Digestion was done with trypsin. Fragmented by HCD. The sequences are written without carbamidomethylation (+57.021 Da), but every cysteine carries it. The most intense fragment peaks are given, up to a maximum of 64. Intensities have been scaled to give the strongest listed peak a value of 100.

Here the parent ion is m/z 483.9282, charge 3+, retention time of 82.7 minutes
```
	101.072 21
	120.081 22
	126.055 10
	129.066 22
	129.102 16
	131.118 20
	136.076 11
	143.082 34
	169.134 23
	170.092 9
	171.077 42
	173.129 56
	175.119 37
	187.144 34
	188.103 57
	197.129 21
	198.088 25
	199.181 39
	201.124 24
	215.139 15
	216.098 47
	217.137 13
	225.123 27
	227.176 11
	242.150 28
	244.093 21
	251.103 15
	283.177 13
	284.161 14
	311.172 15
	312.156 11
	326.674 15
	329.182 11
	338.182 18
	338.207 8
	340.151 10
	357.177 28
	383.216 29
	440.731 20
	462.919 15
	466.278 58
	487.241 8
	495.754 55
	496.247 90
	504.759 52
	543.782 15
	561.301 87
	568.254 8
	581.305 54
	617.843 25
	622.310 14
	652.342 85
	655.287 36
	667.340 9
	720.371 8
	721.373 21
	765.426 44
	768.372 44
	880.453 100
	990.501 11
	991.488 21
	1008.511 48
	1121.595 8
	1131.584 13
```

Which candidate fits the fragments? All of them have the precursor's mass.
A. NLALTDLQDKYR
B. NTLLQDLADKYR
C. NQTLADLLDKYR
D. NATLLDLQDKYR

NTLLQDLADKYR (B).

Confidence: confident, 99%
Fragment matches:
880.45 y7
496.25 y8-NH3^2
561.30 y9^2
652.34 y5
466.28 y3
188.10 a2
495.75 y8-H2O^2
581.31 y4
504.76 y8^2
1008.51 y8
216.10 b2
765.43 y6
199.18 internal LL-CO
175.12 y1
187.14 internal TL-CO
383.22 y6^2
242.15 internal LQ
357.18 internal LQD
617.84 y10^2
198.09 b2-H2O
101.07 imm(Q)
244.09 internal QD
991.49 y8-NH3
197.13 internal TL-H2O
440.73 y7^2
338.18 y2
326.67 y5^2
311.17 b3-H2O
215.14 internal TL
329.18 b3
227.18 internal LL
990.50 y8-H2O
136.08 imm(Y)
312.16 b3-NH3
667.34 b6-H2O
1121.60 y9